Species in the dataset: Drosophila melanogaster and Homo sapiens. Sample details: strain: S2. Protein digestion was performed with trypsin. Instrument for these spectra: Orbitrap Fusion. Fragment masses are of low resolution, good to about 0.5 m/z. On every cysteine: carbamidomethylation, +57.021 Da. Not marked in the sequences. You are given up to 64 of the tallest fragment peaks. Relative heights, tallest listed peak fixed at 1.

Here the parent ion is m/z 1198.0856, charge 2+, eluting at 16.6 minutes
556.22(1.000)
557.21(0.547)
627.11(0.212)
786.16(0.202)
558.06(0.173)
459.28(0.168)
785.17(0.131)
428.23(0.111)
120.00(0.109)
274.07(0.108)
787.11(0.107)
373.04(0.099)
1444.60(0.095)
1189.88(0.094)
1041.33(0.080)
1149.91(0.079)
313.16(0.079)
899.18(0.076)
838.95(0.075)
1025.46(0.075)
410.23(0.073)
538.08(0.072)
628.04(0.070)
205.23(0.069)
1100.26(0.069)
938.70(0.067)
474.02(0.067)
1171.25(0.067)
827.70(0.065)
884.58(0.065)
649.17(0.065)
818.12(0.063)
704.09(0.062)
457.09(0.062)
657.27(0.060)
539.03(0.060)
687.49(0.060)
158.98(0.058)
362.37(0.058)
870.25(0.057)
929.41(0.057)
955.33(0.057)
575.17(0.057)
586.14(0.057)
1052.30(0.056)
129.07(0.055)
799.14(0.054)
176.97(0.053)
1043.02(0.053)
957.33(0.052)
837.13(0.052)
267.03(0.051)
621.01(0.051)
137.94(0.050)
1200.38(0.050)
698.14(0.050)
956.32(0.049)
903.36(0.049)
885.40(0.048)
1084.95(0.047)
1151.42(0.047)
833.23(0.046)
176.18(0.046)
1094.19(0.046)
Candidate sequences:
#1 GFSVETTTEGTDSQAVSAAPPSKK	99%
Precursor mass error: +0.7 ppm | Matched intensity: 39% | Bonds covered: 8 of 23 | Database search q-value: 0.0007 | Neutral mass: 2394.157 Da | Order taken from the database: G1-T6, T7-Q14, P21-K24
Assigned peaks: 459.28 y4; 556.22 y5; 627.11 y6; 698.14 y7; 785.17 y8; 884.58 y9; 955.33 y10; 621.01 b6; 129.07 y1-H2O; 274.07 b3-H2O; 373.04 b4-H2O; 704.09 b7-H2O; 176.97 a2; 1189.88 precursor-NH3(2+); 120.00 F immonium; 628.04 y6 isotope